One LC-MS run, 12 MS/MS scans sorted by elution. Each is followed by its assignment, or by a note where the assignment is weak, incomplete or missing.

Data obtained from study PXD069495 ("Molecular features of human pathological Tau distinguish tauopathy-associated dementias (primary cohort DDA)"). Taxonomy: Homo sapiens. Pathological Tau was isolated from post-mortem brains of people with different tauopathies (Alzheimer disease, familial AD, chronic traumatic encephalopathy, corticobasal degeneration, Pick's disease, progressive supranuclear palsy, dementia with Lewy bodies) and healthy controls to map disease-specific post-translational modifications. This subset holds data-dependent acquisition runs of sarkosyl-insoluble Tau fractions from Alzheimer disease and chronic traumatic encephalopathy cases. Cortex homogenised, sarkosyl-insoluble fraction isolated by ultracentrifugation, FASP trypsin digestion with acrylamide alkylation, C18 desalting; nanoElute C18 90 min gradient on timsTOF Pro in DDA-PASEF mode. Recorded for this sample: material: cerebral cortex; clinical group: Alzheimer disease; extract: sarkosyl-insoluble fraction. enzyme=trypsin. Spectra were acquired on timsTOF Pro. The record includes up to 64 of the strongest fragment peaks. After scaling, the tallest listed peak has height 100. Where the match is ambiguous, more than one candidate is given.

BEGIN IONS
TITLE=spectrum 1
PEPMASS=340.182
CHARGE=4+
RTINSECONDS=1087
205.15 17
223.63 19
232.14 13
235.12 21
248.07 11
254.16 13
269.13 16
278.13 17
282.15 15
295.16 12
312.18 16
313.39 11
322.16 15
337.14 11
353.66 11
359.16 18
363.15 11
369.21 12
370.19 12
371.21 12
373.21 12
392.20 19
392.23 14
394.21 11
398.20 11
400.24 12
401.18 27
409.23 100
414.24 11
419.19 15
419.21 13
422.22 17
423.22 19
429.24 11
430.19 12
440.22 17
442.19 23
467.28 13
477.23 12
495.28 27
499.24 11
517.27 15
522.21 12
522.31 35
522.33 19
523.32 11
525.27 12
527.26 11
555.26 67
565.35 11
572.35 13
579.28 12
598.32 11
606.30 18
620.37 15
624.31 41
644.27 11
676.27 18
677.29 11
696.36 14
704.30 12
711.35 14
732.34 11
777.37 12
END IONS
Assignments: 312.18 y2; 409.23 y3; 522.31 y4; 401.18 b3; 555.26 b5; 278.13 b5 2+; 392.20 y3-NH3; 269.13 b5-H2O 2+; 440.22 int(ERPG)
First choice: DERPGPSPLPHR - 0.55

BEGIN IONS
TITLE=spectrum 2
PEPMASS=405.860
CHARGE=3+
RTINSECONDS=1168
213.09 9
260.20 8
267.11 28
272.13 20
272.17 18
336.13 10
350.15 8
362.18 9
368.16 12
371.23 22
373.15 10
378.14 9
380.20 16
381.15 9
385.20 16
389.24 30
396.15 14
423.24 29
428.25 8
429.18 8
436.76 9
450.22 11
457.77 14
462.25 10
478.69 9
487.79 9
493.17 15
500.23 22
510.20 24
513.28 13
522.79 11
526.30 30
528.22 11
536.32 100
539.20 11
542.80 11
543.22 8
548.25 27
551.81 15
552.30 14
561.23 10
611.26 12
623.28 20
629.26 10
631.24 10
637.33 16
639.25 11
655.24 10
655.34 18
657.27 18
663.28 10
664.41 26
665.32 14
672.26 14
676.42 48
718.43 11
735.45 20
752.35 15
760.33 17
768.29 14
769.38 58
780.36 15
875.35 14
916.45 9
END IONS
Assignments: 260.20 y2; 389.24 y3; 526.30 y4; 655.34 y5; 769.38 y6; 385.20 y6 2+; 916.45 y7; 561.23 b5; 478.69 b8 2+; 371.23 y3-H2O; 637.33 y5-H2O; 752.35 y6-NH3; 450.22 y7-NH3 2+; 429.18 b4-H2O; 543.22 b5-H2O; 672.26 b6-H2O; 272.13 a3; 378.14 int(EHE-H2O); 381.15 int(NEH); 396.15 int(EHE); 510.20 int(NEHE); 528.22 int(FNEH)
First choice: ST[-18.0106]EFNEHELK - 0.40; or S[-18.0106]TEFNEHELK - 0.25; or STE[-18.0106]FNEHELK - 0.20
Same sequence; the site is what is uncertain.

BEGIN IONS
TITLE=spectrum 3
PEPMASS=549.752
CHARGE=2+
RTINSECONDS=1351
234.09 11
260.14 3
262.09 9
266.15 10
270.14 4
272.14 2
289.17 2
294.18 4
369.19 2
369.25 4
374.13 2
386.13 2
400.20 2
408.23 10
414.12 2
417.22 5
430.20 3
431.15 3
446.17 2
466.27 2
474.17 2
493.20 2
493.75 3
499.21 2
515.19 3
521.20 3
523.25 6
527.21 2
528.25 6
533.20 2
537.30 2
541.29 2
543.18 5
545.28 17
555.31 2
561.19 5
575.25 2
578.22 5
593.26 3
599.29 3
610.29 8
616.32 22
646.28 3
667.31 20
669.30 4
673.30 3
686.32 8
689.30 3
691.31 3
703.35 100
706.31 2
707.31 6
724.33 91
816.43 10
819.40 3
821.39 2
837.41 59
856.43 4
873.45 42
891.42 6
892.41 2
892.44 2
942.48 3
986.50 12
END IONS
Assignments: 294.18 y2; 408.23 y3; 523.25 y4; 610.29 y5; 667.31 y6; 724.33 y7; 837.41 y8; 262.09 b2; 593.26 y5-NH3; 706.31 y7-H2O; 707.31 y7-NH3; 819.40 y8-H2O; 234.09 a2; 374.13 int(GSDN)
First choice: SC[+71.0371]LGGSDNFK - 0.99

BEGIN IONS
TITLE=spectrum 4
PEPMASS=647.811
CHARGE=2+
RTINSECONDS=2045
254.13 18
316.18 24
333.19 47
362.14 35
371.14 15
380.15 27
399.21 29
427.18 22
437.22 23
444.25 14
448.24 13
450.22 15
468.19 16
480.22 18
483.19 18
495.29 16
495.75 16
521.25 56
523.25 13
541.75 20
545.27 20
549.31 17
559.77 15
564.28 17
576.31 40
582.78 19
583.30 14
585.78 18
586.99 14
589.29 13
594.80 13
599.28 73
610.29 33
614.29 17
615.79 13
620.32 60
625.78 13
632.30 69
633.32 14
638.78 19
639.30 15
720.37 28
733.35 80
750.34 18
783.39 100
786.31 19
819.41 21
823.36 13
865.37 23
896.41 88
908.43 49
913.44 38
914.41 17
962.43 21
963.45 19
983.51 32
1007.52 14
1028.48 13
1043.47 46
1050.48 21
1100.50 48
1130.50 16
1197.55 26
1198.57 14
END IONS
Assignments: 333.19 y3; 545.27 y5; 632.30 y6; 733.35 y7; 896.41 y8; 1043.47 y9; 1100.50 y10; 1197.55 y11; 599.28 y11 2+; 399.21 b4; 750.34 b7; 962.43 b9; 614.29 y6-H2O; 541.75 y10-H2O 2+; 639.30 precursor-NH3 2+
First choice: PPGFYTSPDGTR - 0.99

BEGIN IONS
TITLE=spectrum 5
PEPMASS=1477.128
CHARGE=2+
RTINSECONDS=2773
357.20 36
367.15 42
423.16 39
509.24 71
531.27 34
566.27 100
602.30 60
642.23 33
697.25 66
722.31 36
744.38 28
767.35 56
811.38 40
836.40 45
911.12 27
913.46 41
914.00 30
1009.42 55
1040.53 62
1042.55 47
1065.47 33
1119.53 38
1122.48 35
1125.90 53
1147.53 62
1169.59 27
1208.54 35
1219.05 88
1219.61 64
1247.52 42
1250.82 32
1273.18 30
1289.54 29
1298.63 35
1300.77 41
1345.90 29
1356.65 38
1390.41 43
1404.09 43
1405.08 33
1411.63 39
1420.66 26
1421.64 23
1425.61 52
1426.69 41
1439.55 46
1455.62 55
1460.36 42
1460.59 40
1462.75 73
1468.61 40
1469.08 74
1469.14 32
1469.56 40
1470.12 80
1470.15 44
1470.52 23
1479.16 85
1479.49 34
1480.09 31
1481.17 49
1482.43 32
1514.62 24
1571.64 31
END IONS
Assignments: nothing assigned
First choice: no peptide assigned

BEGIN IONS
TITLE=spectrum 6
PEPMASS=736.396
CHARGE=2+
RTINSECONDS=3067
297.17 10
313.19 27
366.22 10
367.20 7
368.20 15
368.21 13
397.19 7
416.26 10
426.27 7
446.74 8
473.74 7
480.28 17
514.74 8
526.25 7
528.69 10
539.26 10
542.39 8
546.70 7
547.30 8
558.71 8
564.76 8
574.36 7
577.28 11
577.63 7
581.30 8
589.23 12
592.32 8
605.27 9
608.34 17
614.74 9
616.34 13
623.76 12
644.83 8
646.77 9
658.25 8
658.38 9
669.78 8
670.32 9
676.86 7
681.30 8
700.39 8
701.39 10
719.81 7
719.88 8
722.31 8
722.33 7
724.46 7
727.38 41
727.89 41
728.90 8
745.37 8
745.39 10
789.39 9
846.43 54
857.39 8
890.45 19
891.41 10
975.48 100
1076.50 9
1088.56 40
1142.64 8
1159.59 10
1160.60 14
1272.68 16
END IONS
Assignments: 416.26 y3; 616.34 y5; 745.39 y6; 846.43 y7; 975.48 y8; 1088.56 y9; 1159.59 y10; 1272.68 y11; 313.19 b3; 366.22 b4-H2O; 367.20 b4-NH3; 480.28 b5-NH3; 608.34 b6-H2O; 727.38 precursor-H2O 2+; 727.89 precursor-NH3 2+
First choice: QALAIETEAELQR - 0.99

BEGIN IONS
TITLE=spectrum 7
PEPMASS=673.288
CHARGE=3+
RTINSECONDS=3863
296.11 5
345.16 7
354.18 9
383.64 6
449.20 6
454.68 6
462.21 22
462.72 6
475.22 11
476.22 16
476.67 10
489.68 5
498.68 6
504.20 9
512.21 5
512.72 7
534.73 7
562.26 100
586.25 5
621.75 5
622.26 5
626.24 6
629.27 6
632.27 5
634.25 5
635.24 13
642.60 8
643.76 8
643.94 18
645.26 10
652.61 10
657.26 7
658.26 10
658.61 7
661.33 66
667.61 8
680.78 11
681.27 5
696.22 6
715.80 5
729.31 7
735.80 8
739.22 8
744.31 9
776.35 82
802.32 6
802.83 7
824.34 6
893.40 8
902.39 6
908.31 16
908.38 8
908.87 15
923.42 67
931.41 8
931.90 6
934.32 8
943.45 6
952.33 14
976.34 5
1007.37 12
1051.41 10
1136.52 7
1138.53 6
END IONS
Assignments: nothing assigned
First choice: unknown

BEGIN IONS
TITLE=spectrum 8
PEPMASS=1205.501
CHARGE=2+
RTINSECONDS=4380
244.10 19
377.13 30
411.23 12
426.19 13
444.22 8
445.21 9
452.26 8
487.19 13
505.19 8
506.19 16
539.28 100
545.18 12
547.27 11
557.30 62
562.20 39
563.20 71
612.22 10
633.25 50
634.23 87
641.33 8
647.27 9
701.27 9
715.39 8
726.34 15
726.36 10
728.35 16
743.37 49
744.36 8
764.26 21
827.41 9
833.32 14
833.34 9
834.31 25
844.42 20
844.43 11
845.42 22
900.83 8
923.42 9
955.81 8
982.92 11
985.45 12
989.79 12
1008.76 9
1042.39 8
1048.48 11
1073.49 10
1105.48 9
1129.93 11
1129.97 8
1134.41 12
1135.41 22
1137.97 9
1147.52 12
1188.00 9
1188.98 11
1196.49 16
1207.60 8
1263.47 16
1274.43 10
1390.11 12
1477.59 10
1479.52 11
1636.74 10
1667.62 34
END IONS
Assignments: 505.19 y5; 562.20 y6; 633.25 y7; 833.32 y9; 1134.41 y12; 1263.47 y13; 1479.52 y15; 1667.62 y17; 444.22 b4; 557.30 b5; 743.37 b6; 844.42 b7; 1147.52 b10; 244.10 y2-H2O; 487.19 y5-H2O; 545.18 y6-NH3; 426.19 b4-H2O; 539.28 b5-H2O; 726.34 b6-NH3; 827.41 b7-NH3; 1196.49 precursor-H2O 2+; 845.42 b7 isotope
First choice: DNLTLWTSDTQ[+0.9840]GDEAEAGEGGEN - 0.55; or DNLTLWTSDTQGDEAEAGEGGEN[+0.9840] - 0.25; or DNLTLWTSDTQGDEAEAGEGGEN as its M+1 isotope - 0.10

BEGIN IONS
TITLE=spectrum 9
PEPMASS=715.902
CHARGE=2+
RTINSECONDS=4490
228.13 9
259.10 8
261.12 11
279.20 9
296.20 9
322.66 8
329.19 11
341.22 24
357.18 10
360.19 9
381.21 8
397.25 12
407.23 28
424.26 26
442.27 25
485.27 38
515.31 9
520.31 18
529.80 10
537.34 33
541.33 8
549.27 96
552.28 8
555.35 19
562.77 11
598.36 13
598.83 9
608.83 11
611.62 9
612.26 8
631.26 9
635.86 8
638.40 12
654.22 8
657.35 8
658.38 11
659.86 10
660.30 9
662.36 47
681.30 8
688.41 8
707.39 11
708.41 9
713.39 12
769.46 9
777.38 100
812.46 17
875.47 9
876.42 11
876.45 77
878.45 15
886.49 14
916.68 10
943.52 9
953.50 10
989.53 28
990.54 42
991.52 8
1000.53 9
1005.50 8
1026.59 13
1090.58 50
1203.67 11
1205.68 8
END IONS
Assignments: 549.27 y5; 662.36 y6; 777.38 y7; 876.45 y8; 989.53 y9; 1090.58 y10; 1203.67 y11; 341.22 b3; 442.27 b4; 555.35 b5; 424.26 b4-H2O; 537.34 b5-H2O; 707.39 precursor-NH3 2+
First choice: LNLTLVDLP[+15.9949]GMTK - 0.70; or LNLTLVDLPGM[+15.9949]TK - 0.30
Same sequence; the site is what is uncertain.

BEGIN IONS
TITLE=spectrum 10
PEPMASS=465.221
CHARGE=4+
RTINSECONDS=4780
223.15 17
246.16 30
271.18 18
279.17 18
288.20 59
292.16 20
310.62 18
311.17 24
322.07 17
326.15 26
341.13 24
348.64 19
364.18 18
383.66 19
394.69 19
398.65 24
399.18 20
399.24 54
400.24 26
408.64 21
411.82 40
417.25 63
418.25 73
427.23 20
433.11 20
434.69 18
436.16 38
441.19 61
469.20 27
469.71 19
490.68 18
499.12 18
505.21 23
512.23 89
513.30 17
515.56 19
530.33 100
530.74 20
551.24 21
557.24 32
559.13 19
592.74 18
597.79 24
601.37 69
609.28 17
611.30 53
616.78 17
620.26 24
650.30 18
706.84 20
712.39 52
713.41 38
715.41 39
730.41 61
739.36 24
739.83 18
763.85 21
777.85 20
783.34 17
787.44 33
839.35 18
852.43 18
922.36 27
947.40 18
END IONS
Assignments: 288.20 y2; 417.25 y3; 530.33 y4; 601.37 y5; 609.28 y10 2+; 271.18 y2-NH3; 399.24 y3-H2O; 513.30 y4-NH3
First choice: AAVPSGASTGIYEALELR with an iron(III) ion in place of three protons (+52.911 Da); the site is not settled - 0.40

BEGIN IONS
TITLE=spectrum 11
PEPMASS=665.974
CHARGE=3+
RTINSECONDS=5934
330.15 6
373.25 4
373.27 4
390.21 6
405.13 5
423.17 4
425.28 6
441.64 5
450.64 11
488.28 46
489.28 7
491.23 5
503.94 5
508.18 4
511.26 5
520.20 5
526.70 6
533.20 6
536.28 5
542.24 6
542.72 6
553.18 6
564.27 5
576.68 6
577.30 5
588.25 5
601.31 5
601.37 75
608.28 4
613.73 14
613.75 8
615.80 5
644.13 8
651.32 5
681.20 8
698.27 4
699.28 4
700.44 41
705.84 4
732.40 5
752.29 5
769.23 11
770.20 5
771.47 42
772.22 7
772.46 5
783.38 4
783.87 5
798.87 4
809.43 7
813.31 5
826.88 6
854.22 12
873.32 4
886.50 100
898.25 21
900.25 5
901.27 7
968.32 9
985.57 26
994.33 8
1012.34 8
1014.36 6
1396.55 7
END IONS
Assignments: 373.25 y3; 488.28 y4; 601.37 y5; 700.44 y6; 771.47 y7; 886.50 y8; 985.57 y9; 898.25 b8; 698.27 b13 2+
First choice: GHYTEGAELVDAVLDVVR with an iron(III) ion in place of three protons (+52.911 Da); the site is not settled - 0.90

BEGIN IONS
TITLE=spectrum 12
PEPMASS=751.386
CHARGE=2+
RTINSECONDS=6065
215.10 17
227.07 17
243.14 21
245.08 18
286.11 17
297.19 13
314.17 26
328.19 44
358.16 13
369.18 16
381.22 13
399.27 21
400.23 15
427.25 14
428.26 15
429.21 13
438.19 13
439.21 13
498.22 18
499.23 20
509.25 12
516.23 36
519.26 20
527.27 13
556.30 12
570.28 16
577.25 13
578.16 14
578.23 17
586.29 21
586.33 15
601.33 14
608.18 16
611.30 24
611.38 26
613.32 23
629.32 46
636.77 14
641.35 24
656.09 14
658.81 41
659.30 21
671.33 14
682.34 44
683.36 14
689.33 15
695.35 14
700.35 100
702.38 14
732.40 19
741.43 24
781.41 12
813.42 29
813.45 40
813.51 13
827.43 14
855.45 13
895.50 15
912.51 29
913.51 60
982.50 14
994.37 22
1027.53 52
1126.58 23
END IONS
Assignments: 689.33 y6; 516.23 b5; 629.32 b6; 700.35 b7; 813.42 b8; 912.51 b9; 1027.53 b10; 1126.58 b11; 245.08 y2-H2O; 358.16 y3-H2O; 671.33 y6-H2O; 855.45 y8-H2O; 369.18 b4-H2O; 498.22 b5-H2O; 611.30 b6-H2O; 682.34 b7-H2O; 314.17 int(ELA); 427.25 int(ELAL)
First choice: SLADELALVDVLED - 0.99